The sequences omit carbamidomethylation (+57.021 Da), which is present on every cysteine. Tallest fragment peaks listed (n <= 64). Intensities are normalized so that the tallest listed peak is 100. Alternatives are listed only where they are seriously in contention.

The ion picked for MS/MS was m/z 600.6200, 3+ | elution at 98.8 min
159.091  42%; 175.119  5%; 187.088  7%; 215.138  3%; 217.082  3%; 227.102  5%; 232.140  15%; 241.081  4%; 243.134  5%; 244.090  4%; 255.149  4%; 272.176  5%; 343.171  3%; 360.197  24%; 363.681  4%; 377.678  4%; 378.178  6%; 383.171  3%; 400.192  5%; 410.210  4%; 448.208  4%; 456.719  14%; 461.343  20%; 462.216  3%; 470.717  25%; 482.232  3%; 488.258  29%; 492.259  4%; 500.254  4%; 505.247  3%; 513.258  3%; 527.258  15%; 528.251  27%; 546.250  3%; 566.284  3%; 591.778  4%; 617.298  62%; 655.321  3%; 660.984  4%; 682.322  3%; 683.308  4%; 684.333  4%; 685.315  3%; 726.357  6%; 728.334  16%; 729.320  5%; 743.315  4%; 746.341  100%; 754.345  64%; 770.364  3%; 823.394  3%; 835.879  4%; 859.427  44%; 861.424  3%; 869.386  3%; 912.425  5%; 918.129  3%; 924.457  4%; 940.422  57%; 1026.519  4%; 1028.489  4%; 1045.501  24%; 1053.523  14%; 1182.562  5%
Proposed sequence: AGDRQPEWLEEQQGR via the M+1 peak
Estimated confidence: 90%
Theoretical neutral mass: 1797.8394 Da | Matched intensity: 81% | Backbone bonds with an ion: 11 of 14 | Residues whose order the peaks leave open: A1-D3, P6-E7
Fragment assignments:
159.091  immonium W
175.119  y1+
215.138  int LE-CO
227.102  int PE
232.140  y2+
243.134  int LE
244.090  b3+
343.171  y3-NH3+
360.197  y3+
377.678  b7++
378.178  b7++ isotope
383.171  b4-NH3+
400.192  b4+
470.717  b8++
488.258  y4+
500.254  a5+
527.258  b9++
528.251  b5+
591.778  b10++
617.298  y5+
728.334  y6-H2O+
729.320  y6-NH3+
746.341  y6+
754.345  b7+
859.427  y7+
912.425  a8+
940.422  b8+
1028.489  y8-NH3+
1045.501  y8+
1053.523  b9+
1182.562  b10+

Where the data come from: Sampled organism(s): Homo sapiens. The protease used was trypsin. Note that fragmentation was by HCD.